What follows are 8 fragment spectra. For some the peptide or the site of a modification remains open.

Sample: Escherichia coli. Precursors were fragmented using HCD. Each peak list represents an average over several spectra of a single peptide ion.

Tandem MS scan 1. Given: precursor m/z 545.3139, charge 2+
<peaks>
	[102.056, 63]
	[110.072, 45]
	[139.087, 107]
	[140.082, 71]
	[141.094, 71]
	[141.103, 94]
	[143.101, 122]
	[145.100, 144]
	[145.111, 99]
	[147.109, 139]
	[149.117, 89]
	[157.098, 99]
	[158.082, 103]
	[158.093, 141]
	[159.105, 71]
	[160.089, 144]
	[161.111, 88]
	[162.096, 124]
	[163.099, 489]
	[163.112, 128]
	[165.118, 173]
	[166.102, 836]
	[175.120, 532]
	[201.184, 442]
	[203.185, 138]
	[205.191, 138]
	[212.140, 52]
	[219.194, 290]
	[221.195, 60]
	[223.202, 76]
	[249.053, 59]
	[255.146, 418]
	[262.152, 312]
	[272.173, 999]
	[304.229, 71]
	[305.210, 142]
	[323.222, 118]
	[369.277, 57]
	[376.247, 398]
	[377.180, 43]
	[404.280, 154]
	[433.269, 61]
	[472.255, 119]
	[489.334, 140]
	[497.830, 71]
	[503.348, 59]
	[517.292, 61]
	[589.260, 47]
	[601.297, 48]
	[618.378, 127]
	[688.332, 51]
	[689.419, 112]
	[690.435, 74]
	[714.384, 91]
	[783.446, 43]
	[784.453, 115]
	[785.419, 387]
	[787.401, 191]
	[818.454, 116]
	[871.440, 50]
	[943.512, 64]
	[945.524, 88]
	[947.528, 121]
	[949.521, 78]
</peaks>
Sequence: [iTRAQ8plex]-AIEAEPR
Est. probability: 0.99
Peak assignments: {"y1 +R": 175.120, "y2 +P": 272.173, "y4 +AE": 472.255, "y5 +E": 601.297, "y6 +I": 714.384, "b1 +[iTRAQ8plex]-A": 376.247, "b2 +I": 489.334, "b3 +E": 618.378, "b4 +A": 689.419, "b5 +E": 818.454, "y1-NH3": 158.093, "y2-NH3": 255.146, "immonium E": 102.056, "tag ion": 305.210}

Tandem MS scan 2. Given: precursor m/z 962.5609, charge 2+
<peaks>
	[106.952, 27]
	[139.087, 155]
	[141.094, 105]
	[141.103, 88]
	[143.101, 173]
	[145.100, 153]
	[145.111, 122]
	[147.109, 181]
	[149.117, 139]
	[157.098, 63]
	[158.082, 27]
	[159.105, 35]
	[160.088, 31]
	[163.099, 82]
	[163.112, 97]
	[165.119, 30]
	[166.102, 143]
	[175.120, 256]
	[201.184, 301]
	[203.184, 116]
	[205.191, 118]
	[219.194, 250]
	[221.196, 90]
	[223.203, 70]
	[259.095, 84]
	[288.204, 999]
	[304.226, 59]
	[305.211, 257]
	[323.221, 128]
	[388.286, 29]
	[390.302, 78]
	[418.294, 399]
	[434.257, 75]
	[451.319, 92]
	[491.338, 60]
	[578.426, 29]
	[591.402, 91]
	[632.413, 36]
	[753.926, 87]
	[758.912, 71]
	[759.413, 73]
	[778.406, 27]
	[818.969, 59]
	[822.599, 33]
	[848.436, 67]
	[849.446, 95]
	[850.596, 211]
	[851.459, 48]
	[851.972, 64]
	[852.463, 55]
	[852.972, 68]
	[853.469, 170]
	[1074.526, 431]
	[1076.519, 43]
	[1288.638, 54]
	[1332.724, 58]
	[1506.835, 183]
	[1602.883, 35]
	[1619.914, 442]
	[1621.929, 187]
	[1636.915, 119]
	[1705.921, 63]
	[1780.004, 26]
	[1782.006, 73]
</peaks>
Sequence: [iTRAQ8plex]-IK[iTRAQ8plex]PETALC[Carbamidomethyl]DLR
Est. probability: 0.99
Peak assignments: {"y1 +R": 175.120, "y2 +L": 288.204, "y7": 848.436, "y9 +PE": 1074.526, "y10 +K[iTRAQ8plex]": 1506.835, "y10(2+)": 753.926, "b1 +[iTRAQ8plex]-I": 418.294, "b2 +K[iTRAQ8plex]": 850.596, "b9": 1636.915, "b9(2+)": 818.969, "b9-NH3": 1619.914, "a1": 390.302, "a2": 822.599, "tag ion": 305.211}

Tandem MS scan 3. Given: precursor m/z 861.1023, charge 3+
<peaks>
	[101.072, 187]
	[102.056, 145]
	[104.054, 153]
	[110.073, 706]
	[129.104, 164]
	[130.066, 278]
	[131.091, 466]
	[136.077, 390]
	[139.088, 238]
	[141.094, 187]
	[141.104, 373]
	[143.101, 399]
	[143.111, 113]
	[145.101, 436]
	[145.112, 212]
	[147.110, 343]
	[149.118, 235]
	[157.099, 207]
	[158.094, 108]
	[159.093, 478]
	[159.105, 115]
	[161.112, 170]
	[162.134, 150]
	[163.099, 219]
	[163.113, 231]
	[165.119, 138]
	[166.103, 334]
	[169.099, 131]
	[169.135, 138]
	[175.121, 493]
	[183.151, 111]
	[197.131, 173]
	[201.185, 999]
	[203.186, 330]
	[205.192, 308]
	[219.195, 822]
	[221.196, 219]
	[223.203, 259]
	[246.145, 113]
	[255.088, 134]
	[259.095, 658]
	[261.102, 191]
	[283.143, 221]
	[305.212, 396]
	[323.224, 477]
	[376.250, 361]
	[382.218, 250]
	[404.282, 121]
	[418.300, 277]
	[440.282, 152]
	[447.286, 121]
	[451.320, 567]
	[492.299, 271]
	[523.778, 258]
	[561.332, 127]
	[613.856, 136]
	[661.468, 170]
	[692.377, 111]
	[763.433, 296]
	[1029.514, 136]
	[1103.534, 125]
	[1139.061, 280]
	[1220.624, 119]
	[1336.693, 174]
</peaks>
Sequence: [iTRAQ8plex]-AANMGWTIAWEPADRDFIGR
Est. probability: 0.90
Peak assignments: {"y1 +R": 175.121, "y4 +FIG": 492.299, "y6 +RD": 763.433, "y6(2+)": 382.218, "y9(2+) +PAD": 523.778, "y19(2+)": 1103.534, "b1 +[iTRAQ8plex]-A": 376.250, "b2 +A": 447.286, "b3 +N": 561.332, "b4 +M": 692.377, "b9": 1220.624, "y1-NH3": 158.094, "y9-NH3": 1029.514, "immonium E": 102.056, "immonium M": 104.054, "immonium W": 159.093, "tag ion": 305.212}

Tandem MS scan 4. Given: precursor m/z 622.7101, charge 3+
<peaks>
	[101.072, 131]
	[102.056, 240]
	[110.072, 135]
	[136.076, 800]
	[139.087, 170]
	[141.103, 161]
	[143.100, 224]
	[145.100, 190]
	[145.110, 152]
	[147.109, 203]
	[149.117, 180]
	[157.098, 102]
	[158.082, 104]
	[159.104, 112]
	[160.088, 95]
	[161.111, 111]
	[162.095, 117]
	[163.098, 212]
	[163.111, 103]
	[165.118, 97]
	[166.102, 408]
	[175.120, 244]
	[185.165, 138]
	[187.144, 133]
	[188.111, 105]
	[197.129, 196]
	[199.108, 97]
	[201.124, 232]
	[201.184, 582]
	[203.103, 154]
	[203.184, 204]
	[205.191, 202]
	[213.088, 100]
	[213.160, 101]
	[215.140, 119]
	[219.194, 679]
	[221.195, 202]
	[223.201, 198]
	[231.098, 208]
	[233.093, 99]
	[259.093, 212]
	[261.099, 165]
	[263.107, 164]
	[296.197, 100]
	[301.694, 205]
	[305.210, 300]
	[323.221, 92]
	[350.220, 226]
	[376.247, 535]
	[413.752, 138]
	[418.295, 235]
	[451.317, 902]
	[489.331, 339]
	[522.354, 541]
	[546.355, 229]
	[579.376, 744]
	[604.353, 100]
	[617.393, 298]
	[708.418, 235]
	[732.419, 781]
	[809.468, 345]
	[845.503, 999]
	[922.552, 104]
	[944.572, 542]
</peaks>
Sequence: [iTRAQ8plex]-ALGAN[Deamidated]LVLTEGAK[iTRAQ8plex]
Est. probability: 0.99
Peak assignments: {"y1 +K[iTRAQ8plex]": 451.317, "y2 +A": 522.354, "y3 +G": 579.376, "y4 +E": 708.418, "y5 +T": 809.468, "y6 +L": 922.552, "b1 +[iTRAQ8plex]-A": 376.247, "b2 +L": 489.331, "b3 +G": 546.355, "b4 +A": 617.393, "b5 +N[Deamidated]": 732.419, "b6 +L": 845.503, "b7 +V": 944.572, "immonium E": 102.056, "tag ion": 305.210}

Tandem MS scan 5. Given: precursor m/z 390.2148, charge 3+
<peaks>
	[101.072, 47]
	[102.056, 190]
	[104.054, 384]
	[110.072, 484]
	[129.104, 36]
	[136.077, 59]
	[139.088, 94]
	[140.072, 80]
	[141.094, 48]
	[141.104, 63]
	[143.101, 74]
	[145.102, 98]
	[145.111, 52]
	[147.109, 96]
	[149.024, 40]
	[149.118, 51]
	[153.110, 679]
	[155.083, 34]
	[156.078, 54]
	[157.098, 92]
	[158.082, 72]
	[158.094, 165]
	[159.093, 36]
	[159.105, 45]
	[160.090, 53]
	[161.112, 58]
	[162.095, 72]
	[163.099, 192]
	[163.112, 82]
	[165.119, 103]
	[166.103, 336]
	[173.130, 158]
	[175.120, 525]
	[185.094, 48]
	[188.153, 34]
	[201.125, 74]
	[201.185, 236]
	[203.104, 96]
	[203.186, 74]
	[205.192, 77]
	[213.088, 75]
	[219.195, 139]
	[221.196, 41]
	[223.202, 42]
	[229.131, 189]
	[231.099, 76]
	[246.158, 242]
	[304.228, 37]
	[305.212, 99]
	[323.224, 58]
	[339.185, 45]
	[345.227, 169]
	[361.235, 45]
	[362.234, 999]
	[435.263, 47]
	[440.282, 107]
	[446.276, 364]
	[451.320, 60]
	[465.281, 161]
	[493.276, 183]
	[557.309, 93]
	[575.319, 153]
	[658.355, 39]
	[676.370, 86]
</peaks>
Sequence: [iTRAQ8plex]-GMTETVAR
Est. probability: 0.99
Peak assignments: {"y1 +R": 175.120, "y2 +A": 246.158, "y3 +V": 345.227, "y4 +T": 446.276, "y5 +E": 575.319, "y6 +T": 676.370, "b1 +[iTRAQ8plex]-G": 362.234, "b2 +M": 493.276, "y1-NH3": 158.094, "y2-NH3": 229.131, "y5-H2O": 557.309, "y6-H2O": 658.355, "a2": 465.281, "int(TV-CO)": 173.130, "int(TV)": 201.125, "int(TE-CO)": 203.104, "int(TE-H2O)": 213.088, "int(TE)": 231.099, "immonium E": 102.056, "immonium M": 104.054, "tag ion": 305.212}

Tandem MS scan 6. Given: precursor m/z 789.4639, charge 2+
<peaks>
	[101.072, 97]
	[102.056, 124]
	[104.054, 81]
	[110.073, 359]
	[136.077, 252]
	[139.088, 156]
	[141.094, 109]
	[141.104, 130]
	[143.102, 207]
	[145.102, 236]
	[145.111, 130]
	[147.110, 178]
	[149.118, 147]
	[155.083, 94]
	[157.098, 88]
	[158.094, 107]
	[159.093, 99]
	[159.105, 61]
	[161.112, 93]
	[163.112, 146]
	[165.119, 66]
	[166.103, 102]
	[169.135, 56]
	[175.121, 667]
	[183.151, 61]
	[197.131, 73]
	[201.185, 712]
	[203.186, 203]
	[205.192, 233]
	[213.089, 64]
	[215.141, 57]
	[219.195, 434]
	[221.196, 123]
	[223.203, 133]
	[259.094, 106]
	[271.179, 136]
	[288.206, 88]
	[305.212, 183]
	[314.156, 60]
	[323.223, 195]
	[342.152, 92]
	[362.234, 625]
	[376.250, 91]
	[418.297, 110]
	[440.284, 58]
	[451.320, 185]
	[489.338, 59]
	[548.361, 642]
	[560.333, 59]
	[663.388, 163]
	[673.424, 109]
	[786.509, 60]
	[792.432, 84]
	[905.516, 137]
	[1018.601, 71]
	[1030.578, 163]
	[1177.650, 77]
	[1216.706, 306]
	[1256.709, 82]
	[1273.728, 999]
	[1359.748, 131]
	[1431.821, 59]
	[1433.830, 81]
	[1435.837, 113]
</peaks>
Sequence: [iTRAQ8plex]-GPTLLEDFILR
Est. probability: 0.99
Peak assignments: {"y1 +R": 175.121, "y2 +L": 288.206, "y4 +FI": 548.361, "y5 +D": 663.388, "y6 +E": 792.432, "y7 +L": 905.516, "y8 +L": 1018.601, "y10 +PT": 1216.706, "b1 +[iTRAQ8plex]-G": 362.234, "b3 +PT": 560.333, "b4 +L": 673.424, "b5 +L": 786.509, "b7 +ED": 1030.578, "b8 +F": 1177.650, "y1-NH3": 158.094, "y2-NH3": 271.179, "immonium E": 102.056, "tag ion": 305.212}

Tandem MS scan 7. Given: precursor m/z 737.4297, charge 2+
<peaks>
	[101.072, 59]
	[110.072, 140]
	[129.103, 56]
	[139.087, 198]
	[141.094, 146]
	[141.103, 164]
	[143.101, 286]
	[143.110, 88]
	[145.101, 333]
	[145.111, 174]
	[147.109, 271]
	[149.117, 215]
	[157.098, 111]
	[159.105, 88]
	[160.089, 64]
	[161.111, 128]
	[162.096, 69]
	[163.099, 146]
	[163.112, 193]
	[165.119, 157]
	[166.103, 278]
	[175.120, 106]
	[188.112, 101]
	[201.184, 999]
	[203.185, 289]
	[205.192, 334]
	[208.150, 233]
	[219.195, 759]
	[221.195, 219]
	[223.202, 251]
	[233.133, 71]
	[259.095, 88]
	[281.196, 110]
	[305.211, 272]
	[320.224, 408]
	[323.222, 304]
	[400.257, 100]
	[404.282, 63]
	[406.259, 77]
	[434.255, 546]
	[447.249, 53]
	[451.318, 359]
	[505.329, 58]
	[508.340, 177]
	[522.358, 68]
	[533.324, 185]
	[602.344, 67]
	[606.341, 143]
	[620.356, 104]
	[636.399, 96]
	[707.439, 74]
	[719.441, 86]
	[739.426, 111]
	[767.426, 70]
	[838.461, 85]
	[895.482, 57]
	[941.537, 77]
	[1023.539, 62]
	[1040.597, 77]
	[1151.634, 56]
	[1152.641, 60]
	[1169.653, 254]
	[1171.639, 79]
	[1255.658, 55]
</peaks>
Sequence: [iTRAQ8plex]-EVSFAGQK[iTRAQ8plex]
Est. probability: 0.99
Peak assignments: {"y1 +K[iTRAQ8plex]": 451.318, "y3 +GQ": 636.399, "y4 +A": 707.439, "y6 +SF": 941.537, "y7 +V": 1040.597, "b1 +[iTRAQ8plex]-E": 434.255, "b2 +V": 533.324, "b3 +S": 620.356, "b4 +F": 767.426, "b5 +A": 838.461, "b6 +G": 895.482, "b7 +Q": 1023.539, "b3-H2O": 602.344, "a1": 406.259, "a2": 505.329, "a4": 739.426, "immonium Q": 101.072, "tag ion": 305.211}

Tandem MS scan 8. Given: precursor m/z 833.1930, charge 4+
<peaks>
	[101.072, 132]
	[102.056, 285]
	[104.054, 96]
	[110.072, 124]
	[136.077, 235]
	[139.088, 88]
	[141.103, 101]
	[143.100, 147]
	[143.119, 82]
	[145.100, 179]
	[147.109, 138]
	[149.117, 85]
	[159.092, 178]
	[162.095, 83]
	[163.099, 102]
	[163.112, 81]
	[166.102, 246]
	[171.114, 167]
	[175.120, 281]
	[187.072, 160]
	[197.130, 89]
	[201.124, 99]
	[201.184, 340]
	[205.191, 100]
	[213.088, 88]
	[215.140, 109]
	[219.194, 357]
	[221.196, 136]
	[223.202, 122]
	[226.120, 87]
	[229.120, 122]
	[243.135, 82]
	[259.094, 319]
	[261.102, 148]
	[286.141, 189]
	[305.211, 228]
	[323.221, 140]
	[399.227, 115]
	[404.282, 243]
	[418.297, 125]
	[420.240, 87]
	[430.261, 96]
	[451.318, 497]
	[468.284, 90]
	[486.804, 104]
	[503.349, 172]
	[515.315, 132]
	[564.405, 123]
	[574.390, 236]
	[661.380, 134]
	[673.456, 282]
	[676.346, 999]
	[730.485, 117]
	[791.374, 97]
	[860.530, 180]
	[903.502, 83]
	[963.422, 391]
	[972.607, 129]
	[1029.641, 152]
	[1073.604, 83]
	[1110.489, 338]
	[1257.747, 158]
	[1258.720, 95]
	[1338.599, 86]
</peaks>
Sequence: [iTRAQ8plex]-DQIIEAVAAMSVMDVVELISAMEEK[iTRAQ8plex]
Est. probability: 0.60
Peak assignments: {"y1 +K[iTRAQ8plex]": 451.318, "b1 +[iTRAQ8plex]-D": 420.240, "b3 +QI": 661.380, "b5 +IE": 903.502, "b7 +AV": 1073.604, "immonium Q": 101.072, "immonium E": 102.056, "immonium M": 104.054, "tag ion": 305.211}